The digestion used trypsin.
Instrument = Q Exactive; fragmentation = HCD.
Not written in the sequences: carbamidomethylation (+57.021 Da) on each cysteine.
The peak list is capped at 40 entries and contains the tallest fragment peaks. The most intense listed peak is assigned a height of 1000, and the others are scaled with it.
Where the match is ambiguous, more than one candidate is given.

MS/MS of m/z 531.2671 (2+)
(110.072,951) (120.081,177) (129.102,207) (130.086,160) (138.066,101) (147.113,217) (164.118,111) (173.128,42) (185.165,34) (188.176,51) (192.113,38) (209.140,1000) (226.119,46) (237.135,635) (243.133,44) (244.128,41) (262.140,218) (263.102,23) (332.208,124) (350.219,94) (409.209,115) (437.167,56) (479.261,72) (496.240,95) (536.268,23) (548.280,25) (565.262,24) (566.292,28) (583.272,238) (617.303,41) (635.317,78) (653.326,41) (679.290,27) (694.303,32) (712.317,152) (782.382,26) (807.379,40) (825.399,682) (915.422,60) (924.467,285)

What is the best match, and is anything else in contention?
HVIESSFDK - very strong, 99%

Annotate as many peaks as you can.
y1: 147.113
y2: 262.140
y3: 409.209
y4: 496.240
y5: 583.272
y6: 712.317
y7: 825.399
y8: 924.467
b2: 237.135
b3: 350.219
b4: 479.261
b5: 566.292
b6: 653.326
b8: 915.422
y1-H2O: 129.102
y1-NH3: 130.086
y2-H2O: 244.128
y5-H2O: 565.262
y6-H2O: 694.303
b3-H2O: 332.208
b5-H2O: 548.280
b6-H2O: 635.317
b7-H2O: 782.382
a2: 209.140
IE internal: 243.133
FD internal: 263.102
SSFD internal: 437.167
immonium H: 110.072
immonium F: 120.081